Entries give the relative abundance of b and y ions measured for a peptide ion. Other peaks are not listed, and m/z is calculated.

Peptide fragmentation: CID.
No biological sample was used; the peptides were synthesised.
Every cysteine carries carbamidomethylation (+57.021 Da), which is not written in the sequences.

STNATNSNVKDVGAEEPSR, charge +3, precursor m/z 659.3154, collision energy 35
MZ 303.130 INT 3 = b3
MZ 309.148 INT 1 = y5(2+)
MZ 344.667 INT 1 = y6(2+)
MZ 359.204 INT 16 = y3
MZ 373.177 INT 1 = y7(2+)
MZ 374.167 INT 9 = b4
MZ 422.712 INT 3 = y8(2+)
MZ 475.215 INT 3 = b5
MZ 488.246 INT 21 = y4
MZ 544.273 INT 13 = y10(2+)
MZ 566.765 INT 16 = b11(2+)
MZ 589.258 INT 3 = b6
MZ 593.807 INT 12 = y11(2+)
MZ 616.299 INT 30 = b12(2+)
MZ 617.289 INT 31 = y5
MZ 644.810 INT 12 = b13(2+)
MZ 650.828 INT 5 = y12(2+)
MZ 680.329 INT 9 = b14(2+)
MZ 688.326 INT 13 = y6
MZ 694.344 INT 12 = y13(2+)
MZ 745.348 INT 100 = y7
MZ 751.366 INT 25 = y14(2+)
MZ 801.890 INT 78 = y15(2+)
MZ 809.371 INT 16 = b16(2+)
MZ 837.408 INT 37 = y16(2+)
MZ 844.416 INT 3 = y8
MZ 889.401 INT 5 = b9
MZ 894.430 INT 97 = y17(2+)
MZ 901.414 INT 2 = b18(2+)
MZ 944.953 INT 1 = y18(2+)
MZ 959.443 INT 5 = y9
MZ 1132.523 INT 3 = b11
MZ 1231.591 INT 1 = b12

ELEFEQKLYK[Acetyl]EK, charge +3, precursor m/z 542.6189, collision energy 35
MZ 243.134 INT 2 = b2
MZ 276.155 INT 3 = y2
MZ 305.166 INT 6 = y4(2+)
MZ 361.708 INT 3 = y5(2+)
MZ 372.177 INT 1 = b3
MZ 425.755 INT 17 = y6(2+)
MZ 446.261 INT 18 = y3
MZ 489.785 INT 25 = y7(2+)
MZ 509.266 INT 2 = b8(2+)
MZ 554.306 INT 57 = y8(2+)
MZ 609.324 INT 81 = y4
MZ 627.840 INT 100 = y9(2+)
MZ 692.361 INT 33 = y10(2+)
MZ 722.408 INT 14 = y5
MZ 748.903 INT 2 = y11(2+)

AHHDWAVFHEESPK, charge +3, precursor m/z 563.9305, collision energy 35
MZ 209.103 INT 14 = b2
MZ 244.166 INT 1 = y2
MZ 331.198 INT 3 = y3
MZ 346.162 INT 2 = b3
MZ 359.656 INT 3 = b6(2+)
MZ 363.674 INT 6 = y6(2+)
MZ 409.191 INT 5 = b7(2+)
MZ 437.209 INT 7 = y7(2+)
MZ 460.240 INT 3 = y4
MZ 461.189 INT 4 = b4
MZ 482.725 INT 2 = b8(2+)
MZ 486.743 INT 3 = y8(2+)
MZ 522.261 INT 1 = y9(2+)
MZ 551.254 INT 8 = b9(2+)
MZ 589.283 INT 6 = y5
MZ 615.776 INT 10 = b10(2+)
MZ 672.815 INT 14 = y11(2+)
MZ 680.297 INT 4 = b11(2+)
MZ 718.306 INT 5 = b6
MZ 723.813 INT 4 = b12(2+)
MZ 726.342 INT 9 = y6
MZ 741.344 INT 100 = y12(2+)
MZ 772.339 INT 2 = b13(2+)
MZ 817.374 INT 6 = b7
MZ 873.410 INT 8 = y7
MZ 964.442 INT 2 = b8
MZ 972.479 INT 2 = y8
MZ 1043.516 INT 1 = y9
MZ 1229.595 INT 3 = y10
MZ 1230.544 INT 2 = b10

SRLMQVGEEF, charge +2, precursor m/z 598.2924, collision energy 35
MZ 295.129 INT 7 = y2
MZ 357.224 INT 36 = b3
MZ 358.200 INT 4 = b6(2+)
MZ 451.232 INT 81 = b8(2+)
MZ 481.193 INT 3 = y4
MZ 515.753 INT 94 = b9(2+)
MZ 554.776 INT 3 = y9(2+)
MZ 580.261 INT 43 = y5
MZ 616.324 INT 1 = b5
MZ 772.413 INT 3 = b7
MZ 839.360 INT 100 = y7
MZ 901.456 INT 28 = b8
MZ 1030.499 INT 4 = b9

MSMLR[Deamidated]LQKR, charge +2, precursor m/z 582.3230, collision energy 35
MZ 175.119 INT 13 = y1
MZ 219.080 INT 4 = b2
MZ 272.682 INT 6 = y4(2+)
MZ 303.214 INT 23 = y2
MZ 310.648 INT 3 = b5(2+)
MZ 350.120 INT 22 = b3
MZ 351.224 INT 4 = y5(2+)
MZ 407.767 INT 11 = y6(2+)
MZ 431.272 INT 21 = y3
MZ 463.204 INT 37 = b4
MZ 473.287 INT 36 = y7(2+)
MZ 495.267 INT 20 = b8(2+)
MZ 516.803 INT 23 = y8(2+)
MZ 544.357 INT 100 = y4
MZ 620.289 INT 4 = b5
MZ 701.442 INT 38 = y5
MZ 733.374 INT 8 = b6
MZ 814.526 INT 13 = y6
MZ 861.432 INT 12 = b7
MZ 945.566 INT 12 = y7
MZ 989.527 INT 16 = b8
MZ 1032.598 INT 3 = y8